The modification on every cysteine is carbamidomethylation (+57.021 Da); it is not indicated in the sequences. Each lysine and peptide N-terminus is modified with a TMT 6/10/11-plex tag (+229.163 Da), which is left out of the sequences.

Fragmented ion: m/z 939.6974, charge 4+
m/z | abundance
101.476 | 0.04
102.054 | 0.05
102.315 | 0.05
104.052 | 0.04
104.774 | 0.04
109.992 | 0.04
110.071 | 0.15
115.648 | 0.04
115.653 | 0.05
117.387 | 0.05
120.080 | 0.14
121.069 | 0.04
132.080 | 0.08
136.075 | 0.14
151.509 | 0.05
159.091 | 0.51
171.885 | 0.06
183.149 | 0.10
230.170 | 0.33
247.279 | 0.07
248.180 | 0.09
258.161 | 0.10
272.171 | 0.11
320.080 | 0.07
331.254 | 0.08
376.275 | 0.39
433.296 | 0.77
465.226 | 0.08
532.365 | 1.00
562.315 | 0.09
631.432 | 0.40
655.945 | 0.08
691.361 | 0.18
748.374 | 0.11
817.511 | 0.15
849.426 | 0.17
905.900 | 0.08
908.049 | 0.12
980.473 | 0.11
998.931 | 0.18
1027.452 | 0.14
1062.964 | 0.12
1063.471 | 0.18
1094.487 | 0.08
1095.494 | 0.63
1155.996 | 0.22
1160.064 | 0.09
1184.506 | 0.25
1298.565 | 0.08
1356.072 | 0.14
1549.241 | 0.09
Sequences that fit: {"GGAFEGTMN[Deamidated]GPFGHGYGEGAGEGIDDVEWVVGK": "98%"}
Modifications: deamidation on N9 | Theoretical neutral mass: 3754.7615 Da | Precursor error: -0.3 ppm | Share of listed intensity explained: 80% | Source protein: EH domain-containing protein 1 (MAP4K2, A0ABI8AQW1) | Protein positions: 425-457 | Species: Felis catus | Precursor neutral mass: 3754.760 Da
Assignments:
- imm E, 102.054
- imm M, 104.052
- imm H, 110.071
- imm F, 120.080
- imm Y, 136.075
- imm W, 159.091
- whole tag, 230.170
- y1+, 376.275
- y2+, 433.296
- y3+, 532.365
- b4+, 562.315
- y4+, 631.432
- b5+, 691.361
- b6+, 748.374
- y5+, 817.511
- b7+, 849.426
- b16++, 905.900
- b8+, 980.473
- b18++, 998.931
- b19++, 1027.452
- b20++, 1062.964
- b20++ isotope, 1063.471
- b9+, 1095.494
- b22++, 1155.996
- b23++, 1184.506
- b25++, 1298.565
- b26++, 1356.072

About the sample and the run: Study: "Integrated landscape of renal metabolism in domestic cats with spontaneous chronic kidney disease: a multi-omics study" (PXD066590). Material from Felis catus was analysed. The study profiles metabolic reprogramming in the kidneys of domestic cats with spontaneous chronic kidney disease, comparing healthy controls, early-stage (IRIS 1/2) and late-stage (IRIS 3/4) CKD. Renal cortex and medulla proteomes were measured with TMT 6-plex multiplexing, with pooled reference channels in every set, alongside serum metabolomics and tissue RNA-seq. Experimental condition: material: kidney cortex. Peptides were generated by digestion with trypsin. MS instrument: Orbitrap Fusion Lumos.